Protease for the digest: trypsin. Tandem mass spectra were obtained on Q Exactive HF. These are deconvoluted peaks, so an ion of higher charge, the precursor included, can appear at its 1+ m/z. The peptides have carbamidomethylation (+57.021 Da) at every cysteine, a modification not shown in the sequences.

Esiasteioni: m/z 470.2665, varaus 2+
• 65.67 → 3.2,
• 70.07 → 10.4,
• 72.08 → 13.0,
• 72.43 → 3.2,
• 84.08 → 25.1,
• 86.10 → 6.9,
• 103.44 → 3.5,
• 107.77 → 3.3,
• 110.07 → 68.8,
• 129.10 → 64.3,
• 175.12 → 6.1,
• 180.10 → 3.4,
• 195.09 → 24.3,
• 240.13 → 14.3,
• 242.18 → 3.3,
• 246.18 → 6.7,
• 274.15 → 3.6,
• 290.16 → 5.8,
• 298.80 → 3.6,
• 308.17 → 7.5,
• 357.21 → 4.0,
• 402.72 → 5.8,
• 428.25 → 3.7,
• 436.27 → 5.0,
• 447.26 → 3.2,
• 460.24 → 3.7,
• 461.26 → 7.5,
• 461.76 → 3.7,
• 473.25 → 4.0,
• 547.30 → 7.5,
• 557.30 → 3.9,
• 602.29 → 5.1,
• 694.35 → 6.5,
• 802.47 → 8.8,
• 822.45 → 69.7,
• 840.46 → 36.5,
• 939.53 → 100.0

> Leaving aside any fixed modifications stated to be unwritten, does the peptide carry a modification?
No modification to report.

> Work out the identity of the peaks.
939.53 parent, 822.45 b7, 110.07 imm H, 84.08 imm K-NH3, 195.09 b2, 72.08 imm V, 802.47 y7, 461.26 parent-H2O 2+, 308.17 b3, 547.30 b5-H2O, 86.10 imm L/I, 246.18 y2, 694.35 b6, 402.72 b7-H2O 2+, 290.16 b3-H2O, 436.27 b4, 357.21 y3-H2O, 461.76 parent-NH3 2+, 428.25 internal GLKE, 274.15 b5-H2O 2+

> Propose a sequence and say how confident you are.
HGLKEEKV 99%

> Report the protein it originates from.
Translationally-controlled tumor protein homolog (BJF96_g3168, A0A2J8C9B1), residues 163 to 170.

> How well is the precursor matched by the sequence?
Against the calculated m/z of 470.2665, the error is -0.1 ppm.